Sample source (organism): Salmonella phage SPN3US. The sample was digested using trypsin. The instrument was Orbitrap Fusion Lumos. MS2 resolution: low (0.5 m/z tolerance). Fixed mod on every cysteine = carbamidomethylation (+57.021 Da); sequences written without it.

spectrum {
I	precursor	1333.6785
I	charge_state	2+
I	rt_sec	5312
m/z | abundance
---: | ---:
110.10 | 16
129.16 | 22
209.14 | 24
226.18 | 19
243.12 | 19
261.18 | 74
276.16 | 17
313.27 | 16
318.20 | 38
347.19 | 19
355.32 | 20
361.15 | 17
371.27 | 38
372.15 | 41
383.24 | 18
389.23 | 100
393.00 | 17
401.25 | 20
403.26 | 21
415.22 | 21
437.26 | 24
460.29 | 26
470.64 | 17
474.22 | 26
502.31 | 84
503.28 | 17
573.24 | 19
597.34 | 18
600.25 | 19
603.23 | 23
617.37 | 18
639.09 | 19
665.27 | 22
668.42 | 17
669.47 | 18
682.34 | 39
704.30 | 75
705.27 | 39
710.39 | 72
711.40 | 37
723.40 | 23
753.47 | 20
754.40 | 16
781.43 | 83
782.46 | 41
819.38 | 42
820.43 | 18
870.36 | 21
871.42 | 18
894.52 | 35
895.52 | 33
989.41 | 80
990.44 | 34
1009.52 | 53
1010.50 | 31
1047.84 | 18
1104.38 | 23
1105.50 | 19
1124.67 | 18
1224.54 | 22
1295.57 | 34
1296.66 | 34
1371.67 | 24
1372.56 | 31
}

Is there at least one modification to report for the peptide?
No.

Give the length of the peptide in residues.
Residues: 26.

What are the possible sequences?
LGFAIAHALDNTAPAVDGIDSDLQNK
Assignment confidence: near certain, 99%
Runners-up: n/a

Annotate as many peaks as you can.
y2 at 261.18, y5 at 617.37, y6 at 704.30, y7 at 819.38, y9 at 989.41, y10 at 1104.38, y13 at 1371.67, b3 at 318.20, b6 at 573.24, b7 at 710.39, b8 at 781.43, b9 at 894.52, b10 at 1009.52, b12 at 1224.54, b13 at 1295.57, y1-H2O at 129.16, y2-H2O at 243.12, y5-NH3 at 600.25, a4 at 361.15, a5 at 474.22, a8 at 753.47, y3-H2O or b4-H2O at 371.27, y3 or b4 at 389.23, y4 or b5 at 502.31, imm(H) at 110.10, y6 iso1 at 705.27, b7 iso1 at 711.40, b8 iso1 at 782.46, y7 iso1 at 820.43, y9 iso1 at 990.44, b10 iso1 at 1010.50, b13 iso1 at 1296.66

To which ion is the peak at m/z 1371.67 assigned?
m/z 1371.67, ion y13, the last 13 residues (PAVDGIDSDLQNK), charge 1+.